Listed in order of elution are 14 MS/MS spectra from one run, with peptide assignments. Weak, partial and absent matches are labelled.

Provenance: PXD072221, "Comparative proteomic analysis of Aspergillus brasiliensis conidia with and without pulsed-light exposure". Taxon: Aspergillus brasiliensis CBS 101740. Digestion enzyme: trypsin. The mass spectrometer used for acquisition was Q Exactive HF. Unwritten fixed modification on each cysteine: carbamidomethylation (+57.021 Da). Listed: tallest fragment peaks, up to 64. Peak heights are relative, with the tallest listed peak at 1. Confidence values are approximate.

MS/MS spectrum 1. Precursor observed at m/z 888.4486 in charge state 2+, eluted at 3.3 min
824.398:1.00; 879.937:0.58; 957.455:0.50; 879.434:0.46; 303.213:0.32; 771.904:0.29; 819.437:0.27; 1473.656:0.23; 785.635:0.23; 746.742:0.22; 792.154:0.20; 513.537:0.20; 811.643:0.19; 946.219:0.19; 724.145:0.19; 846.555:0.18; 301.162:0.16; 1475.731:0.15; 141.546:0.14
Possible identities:
1. GSRPAHHVDASGSVDRK | 60%
2. something else | 40%
Explained peaks: 301.162 = b3, 303.213 = y2, 819.437 = y8, 879.434 = precursor-H2O(2+), 879.937 = precursor-NH3(2+), 957.455 = b9, 1473.656 = b15, 1475.731 = y14

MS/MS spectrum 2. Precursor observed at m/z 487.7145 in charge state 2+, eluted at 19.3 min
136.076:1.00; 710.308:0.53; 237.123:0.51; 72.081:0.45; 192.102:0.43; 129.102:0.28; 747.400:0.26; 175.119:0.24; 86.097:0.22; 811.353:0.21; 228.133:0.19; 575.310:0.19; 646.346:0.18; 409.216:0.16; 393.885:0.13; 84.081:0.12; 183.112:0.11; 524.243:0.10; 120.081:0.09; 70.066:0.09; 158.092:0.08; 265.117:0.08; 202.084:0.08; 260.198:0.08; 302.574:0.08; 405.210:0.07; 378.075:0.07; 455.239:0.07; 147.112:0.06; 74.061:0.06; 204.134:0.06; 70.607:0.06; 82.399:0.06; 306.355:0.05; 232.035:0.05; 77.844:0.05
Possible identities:
1. YTGEDFSR | 99%
Matched intensity: 47%; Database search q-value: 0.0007; Source protein: Uncharacterized protein (ASPBRDRAFT_193969, A0A1L9UUE7); Protein positions: 69-76
Explained peaks: 74.061 = imm T, 120.081 = imm F, 136.076 = imm Y, 158.092 = y1-NH3, 175.119 = y1, 237.123 = a2, 265.117 = b2, 409.216 = y3, 524.243 = y4, 710.308 = y6, 811.353 = y7

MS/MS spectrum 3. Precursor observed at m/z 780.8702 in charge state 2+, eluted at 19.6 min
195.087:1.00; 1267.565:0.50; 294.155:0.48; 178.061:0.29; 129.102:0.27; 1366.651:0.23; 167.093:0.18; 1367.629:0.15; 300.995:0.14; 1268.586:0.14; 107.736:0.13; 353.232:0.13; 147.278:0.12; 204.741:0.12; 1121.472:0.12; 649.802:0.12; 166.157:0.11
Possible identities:
1. GHVFDTYSSEYKK | 60%
2. something else | 40%
Explained peaks: 129.102 = y1-H2O, 167.093 = a2, 195.087 = b2, 294.155 = b3, 1267.565 = y10, 1366.651 = y11

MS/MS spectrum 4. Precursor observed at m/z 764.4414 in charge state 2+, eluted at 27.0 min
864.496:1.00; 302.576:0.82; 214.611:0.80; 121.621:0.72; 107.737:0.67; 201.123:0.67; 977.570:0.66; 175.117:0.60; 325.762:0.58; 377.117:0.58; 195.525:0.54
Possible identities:
1. TVAAAHLTIHPGAIR | 90%
Matched intensity: 38%; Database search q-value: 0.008; Source protein: Cupin type-1 domain-containing protein (ASPBRDRAFT_132814, A0A1L9U9W3); Protein positions: 323-337
Explained peaks: 175.117 = y1, 201.123 = b2, 864.496 = y8, 977.570 = y9

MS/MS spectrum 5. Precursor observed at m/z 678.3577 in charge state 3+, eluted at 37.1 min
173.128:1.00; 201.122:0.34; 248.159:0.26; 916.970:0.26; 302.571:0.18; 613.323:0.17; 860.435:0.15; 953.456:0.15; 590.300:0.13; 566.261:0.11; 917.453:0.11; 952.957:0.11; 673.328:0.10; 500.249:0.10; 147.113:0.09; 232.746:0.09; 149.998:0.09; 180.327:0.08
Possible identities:
1. SLLNNSHLYHQILHDTK | 90%
Matched intensity: 71%; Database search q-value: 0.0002; Source protein: Dihydrolipoyl dehydrogenase (ASPBRDRAFT_195411, A0A1L9UMB4); Protein positions: 98-114
Explained peaks: 147.113 = y1, 173.128 = a2, 201.122 = b2, 248.159 = y2, 500.249 = y4, 590.300 = b10(2+), 613.323 = y5, 860.435 = y14(2+), 916.970 = y15(2+)

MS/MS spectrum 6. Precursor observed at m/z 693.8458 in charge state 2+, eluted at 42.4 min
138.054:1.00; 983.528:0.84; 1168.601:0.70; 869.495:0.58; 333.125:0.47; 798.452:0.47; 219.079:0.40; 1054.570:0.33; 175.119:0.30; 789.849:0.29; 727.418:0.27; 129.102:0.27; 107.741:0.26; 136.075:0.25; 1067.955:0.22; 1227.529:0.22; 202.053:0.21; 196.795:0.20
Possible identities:
1. AM(ox)NANAAYIYIR | 99%
Matched intensity: 63%; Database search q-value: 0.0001; Source protein: NADH dehydrogenase [ubiquinone] flavoprotein 1, mitochondrial (ASPBRDRAFT_43883, A0A1L9UHB0); Protein positions: 162-173
Explained peaks: 136.075 = imm Y, 175.119 = y1, 219.079 = b2, 333.125 = b3, 727.418 = y5, 798.452 = y6, 869.495 = y7, 983.528 = y8, 1054.570 = y9, 1168.601 = y10

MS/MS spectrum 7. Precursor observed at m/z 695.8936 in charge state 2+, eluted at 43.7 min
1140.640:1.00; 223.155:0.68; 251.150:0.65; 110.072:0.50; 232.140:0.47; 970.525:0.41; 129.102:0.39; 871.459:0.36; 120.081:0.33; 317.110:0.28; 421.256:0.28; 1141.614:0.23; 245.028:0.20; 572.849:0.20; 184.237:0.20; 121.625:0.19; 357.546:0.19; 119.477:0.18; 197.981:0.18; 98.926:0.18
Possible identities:
1. HIGIVSAGLVPDGR | 90%
Matched intensity: 61%; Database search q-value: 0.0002; Source protein: Proteasome subunit alpha type (ASPBRDRAFT_56558, A0A1L9UGN8); Protein positions: 73-86
Explained peaks: 110.072 = imm H, 223.155 = a2, 232.140 = y2, 251.150 = b2, 421.256 = b4, 871.459 = y9, 970.525 = y10, 1140.640 = y12

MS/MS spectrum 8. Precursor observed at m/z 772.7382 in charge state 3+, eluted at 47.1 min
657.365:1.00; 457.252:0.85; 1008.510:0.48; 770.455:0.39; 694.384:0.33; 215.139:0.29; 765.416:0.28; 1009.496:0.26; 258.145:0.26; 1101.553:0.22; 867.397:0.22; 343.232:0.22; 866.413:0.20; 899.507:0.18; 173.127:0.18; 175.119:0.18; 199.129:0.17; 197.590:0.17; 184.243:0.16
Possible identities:
1. VTGITIKGENTTSDEISIPNAR | 90%
Matched intensity: 62%; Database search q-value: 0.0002; Source protein: Uncharacterized protein (ASPBRDRAFT_193969, A0A1L9UUE7); Protein positions: 1585-1606
Explained peaks: 173.127 = a2, 175.119 = y1, 215.139 = int. IT, 258.145 = b3, 343.232 = int. TIK, 457.252 = y4, 657.365 = y6, 770.455 = y7, 899.507 = b9, 1101.553 = y10

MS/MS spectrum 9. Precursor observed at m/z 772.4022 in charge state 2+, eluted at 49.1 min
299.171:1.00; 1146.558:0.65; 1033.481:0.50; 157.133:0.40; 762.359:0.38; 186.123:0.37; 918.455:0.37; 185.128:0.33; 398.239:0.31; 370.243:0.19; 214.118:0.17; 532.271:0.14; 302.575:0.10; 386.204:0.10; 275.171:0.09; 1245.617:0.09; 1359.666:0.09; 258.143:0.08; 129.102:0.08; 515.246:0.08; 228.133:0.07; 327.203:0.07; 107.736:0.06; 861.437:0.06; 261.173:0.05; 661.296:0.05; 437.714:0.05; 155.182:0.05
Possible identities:
1. AINVLDGVTEQEQK | 99%
Matched intensity: 94%; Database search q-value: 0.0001; Source protein: malate dehydrogenase (ASPBRDRAFT_67945, A0A1L9UC22); Protein positions: 291-304
Explained peaks: 129.102 = y1-H2O, 157.133 = a2, 185.128 = b2, 186.123 = int. NV-CO, 214.118 = int. NV, 228.133 = int. IN, 258.143 = y2-NH3, 275.171 = y2, 299.171 = b3, 327.203 = int. INV, 370.243 = a4, 386.204 = y3-H2O, 398.239 = b4, 515.246 = y4-NH3, 532.271 = y4, 762.359 = y6, 861.437 = y7, 918.455 = y8, 1033.481 = y9, 1146.558 = y10, 1245.617 = y11, 1359.666 = y12

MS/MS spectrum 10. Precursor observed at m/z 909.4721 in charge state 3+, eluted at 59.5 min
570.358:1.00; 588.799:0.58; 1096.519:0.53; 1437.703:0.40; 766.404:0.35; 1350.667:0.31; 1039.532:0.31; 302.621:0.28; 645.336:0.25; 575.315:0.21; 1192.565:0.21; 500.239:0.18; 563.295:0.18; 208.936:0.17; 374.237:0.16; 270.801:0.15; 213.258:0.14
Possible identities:
1. KLTPDNVGVDHIIEVGGSGTLNESFK | 60%
2. something else | 40%
Explained peaks: 588.799 = b11(2+), 645.336 = b12(2+), 766.404 = b14(2+), 1039.532 = b10, 1096.519 = y11, 1437.703 = y14

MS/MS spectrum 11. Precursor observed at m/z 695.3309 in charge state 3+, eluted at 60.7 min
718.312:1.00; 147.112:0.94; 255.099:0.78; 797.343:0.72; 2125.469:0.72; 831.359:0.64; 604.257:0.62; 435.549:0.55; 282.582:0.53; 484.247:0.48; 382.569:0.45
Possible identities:
1. (pyro)-QDRELGDCIHLDPELYK | 90%
Matched intensity: 53%; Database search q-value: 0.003; Source protein: Heme haloperoxidase family profile domain-containing protein (ASPBRDRAFT_192007, A0A1L9UVW2); Protein positions: 119-135
Explained peaks: 147.112 = y1, 604.257 = b10(2+), 718.312 = b12(2+), 797.343 = b7, 831.359 = b14(2+)

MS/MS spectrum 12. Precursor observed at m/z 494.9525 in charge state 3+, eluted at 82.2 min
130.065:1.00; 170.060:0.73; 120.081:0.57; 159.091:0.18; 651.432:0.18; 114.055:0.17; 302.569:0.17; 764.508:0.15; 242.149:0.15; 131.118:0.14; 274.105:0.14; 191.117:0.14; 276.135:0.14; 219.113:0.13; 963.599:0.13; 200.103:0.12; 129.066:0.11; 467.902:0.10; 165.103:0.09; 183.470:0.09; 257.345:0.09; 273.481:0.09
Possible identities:
1. SGEVFAQLLHLLR | 90%
Matched intensity: 24%; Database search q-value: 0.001; Source protein: Potassium channel tetramerisation-type BTB domain-containing protein (ASPBRDRAFT_52639, A0A1L9USH5); Protein positions: 190-202
Explained peaks: 120.081 = imm F, 274.105 = b3, 651.432 = y5, 764.508 = y6, 963.599 = y8

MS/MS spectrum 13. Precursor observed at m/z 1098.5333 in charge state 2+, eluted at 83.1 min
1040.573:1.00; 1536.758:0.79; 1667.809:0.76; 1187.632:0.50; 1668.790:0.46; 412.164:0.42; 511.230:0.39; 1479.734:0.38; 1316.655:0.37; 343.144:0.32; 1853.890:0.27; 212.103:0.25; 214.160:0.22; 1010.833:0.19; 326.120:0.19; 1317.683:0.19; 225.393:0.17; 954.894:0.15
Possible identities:
1. NPMSVMGYEFPPLLQTTDR | 90%
Matched intensity: 75%; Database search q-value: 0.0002; Source protein: Peptidase metallopeptidase domain-containing protein (ASPBRDRAFT_36076, A0A1L9UZ32); Protein positions: 230-248
Explained peaks: 212.103 = b2, 326.120 = b3-NH3, 343.144 = b3, 412.164 = b4-H2O, 511.230 = b5-H2O, 1040.573 = y9, 1187.632 = y10, 1479.734 = y12, 1536.758 = y13, 1667.809 = y14, 1853.890 = y16

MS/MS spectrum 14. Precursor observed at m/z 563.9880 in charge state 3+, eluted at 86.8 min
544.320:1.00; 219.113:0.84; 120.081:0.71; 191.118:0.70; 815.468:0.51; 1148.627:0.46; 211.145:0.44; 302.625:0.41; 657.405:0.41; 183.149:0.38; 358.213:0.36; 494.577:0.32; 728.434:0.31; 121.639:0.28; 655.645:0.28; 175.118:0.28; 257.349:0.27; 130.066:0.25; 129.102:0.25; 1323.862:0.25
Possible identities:
1. AFIPIFWSALGAQLR | 99%
Matched intensity: 74%; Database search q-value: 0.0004; Source protein: Rieske domain-containing protein (ASPBRDRAFT_200894, A0A1L9U4J5); Protein positions: 462-476
Explained peaks: 120.081 = imm F, 175.118 = y1, 183.149 = int. IP-CO, 191.118 = a2, 211.145 = int. IP, 219.113 = b2, 358.213 = int. FIP, 544.320 = y5, 657.405 = y6, 728.434 = y7, 815.468 = y8, 1148.627 = y10